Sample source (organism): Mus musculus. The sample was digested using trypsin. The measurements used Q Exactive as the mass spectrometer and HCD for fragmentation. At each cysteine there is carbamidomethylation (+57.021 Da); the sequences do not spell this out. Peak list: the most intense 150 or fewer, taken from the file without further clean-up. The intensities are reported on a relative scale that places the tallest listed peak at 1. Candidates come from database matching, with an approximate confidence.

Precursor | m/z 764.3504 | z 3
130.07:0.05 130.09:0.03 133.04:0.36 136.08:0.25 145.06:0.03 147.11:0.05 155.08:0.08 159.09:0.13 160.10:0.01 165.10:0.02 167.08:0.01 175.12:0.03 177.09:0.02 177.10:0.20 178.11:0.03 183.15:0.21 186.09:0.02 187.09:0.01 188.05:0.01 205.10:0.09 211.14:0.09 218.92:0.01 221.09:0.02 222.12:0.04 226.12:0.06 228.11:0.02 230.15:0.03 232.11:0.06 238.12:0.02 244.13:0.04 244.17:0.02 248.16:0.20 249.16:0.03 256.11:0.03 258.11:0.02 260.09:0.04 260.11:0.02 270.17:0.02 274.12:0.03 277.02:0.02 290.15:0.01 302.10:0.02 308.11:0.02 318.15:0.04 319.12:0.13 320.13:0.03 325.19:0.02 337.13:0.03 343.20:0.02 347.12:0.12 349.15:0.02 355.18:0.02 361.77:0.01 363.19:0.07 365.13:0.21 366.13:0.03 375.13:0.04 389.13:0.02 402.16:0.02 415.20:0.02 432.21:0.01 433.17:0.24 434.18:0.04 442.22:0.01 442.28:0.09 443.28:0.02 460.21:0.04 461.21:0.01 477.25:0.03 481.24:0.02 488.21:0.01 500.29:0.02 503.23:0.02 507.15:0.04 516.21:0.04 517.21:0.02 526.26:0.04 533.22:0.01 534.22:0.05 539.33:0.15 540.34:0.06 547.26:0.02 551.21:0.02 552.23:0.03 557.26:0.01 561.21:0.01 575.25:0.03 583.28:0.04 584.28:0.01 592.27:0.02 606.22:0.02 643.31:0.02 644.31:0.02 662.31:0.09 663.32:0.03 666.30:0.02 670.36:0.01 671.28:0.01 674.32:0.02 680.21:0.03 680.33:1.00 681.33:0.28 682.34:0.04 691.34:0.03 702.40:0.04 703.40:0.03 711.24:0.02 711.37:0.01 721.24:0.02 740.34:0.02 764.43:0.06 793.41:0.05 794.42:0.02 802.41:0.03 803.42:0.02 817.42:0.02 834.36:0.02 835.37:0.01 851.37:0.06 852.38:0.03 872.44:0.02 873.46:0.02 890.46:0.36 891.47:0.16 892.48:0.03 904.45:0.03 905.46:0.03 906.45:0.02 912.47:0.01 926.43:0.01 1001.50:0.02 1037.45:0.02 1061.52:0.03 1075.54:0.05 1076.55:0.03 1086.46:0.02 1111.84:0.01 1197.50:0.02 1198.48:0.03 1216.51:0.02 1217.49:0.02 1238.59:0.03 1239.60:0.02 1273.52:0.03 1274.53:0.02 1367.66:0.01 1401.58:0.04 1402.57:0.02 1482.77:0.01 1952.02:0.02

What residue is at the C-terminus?
Lysine, symbol K.

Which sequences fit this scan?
{"GFCWCVDKYGQPLPGYDTK": "almost certain, 99%"}

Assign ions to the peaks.
* 147.11 = y1
* 248.16 = y2
* 363.19 = y3
* 526.26 = y4
* 583.28 = y5
* 680.33 = y6
* 793.41 = y7
* 890.46 = y8
* 1075.54 = y10
* 1238.59 = y11
* 205.10 = b2
* 365.13 = b3
* 551.21 = b4
* 711.24 = b5
* 1216.51 = b9
* 1273.52 = b10
* 1401.58 = b11
* 130.09 = y1-NH3
* 230.15 = y2-H2O
* 662.31 = y6-H2O
* 872.44 = y8-H2O
* 1001.50 = y9-NH3
* 187.09 = b2-H2O
* 347.12 = b3-H2O
* 1198.48 = b9-H2O
* 177.10 = a2
* 337.13 = a3
* 155.08 = internal PG
* 183.15 = internal PL-CO
* 186.09 = internal GQ
* 211.14 = internal PL
* 221.09 = internal YG
* 226.12 = internal QP
* 244.13 = internal DK
* 308.11 = internal FC
* 318.15 = internal PGY
* 343.20 = internal VDK
* 349.15 = internal YGQ
* 375.13 = internal CVD
* 433.17 = internal PGYD
* 477.25 = internal KYGQ
* 503.23 = internal CVDK
* 507.15 = internal CWC
* 534.22 = internal PGYDT
* 561.21 = internal WCVD
* 606.22 = internal CWCV
* 643.31 = internal PLPGYD
* 133.04 = imm C(cam)
* 136.08 = imm Y
* 159.09 = imm W
* 160.10 = imm W+i
* 178.11 = a2+i
* 249.16 = y2+i
* 366.13 = b3+i
* 434.18 = internal PGYD+i
* 584.28 = y5+i
* 663.32 = y6-H2O+i
* 681.33 = y6+i
* 682.34 = y6+2i
* 794.42 = y7+i
* 891.47 = y8+i
* 892.48 = y8+2i
* 1076.55 = y10+i
* 1239.60 = y11+i
* 1274.53 = b10+i
* 1402.57 = b11+i

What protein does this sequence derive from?
Insulin-like growth factor-binding protein 3 (Igfbp3, P47878), residues 261 to 279.

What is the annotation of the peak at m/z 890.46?
Ion y8 is the peak at m/z 890.46: the last 8 residues (PLPGYDTK), charge 1+.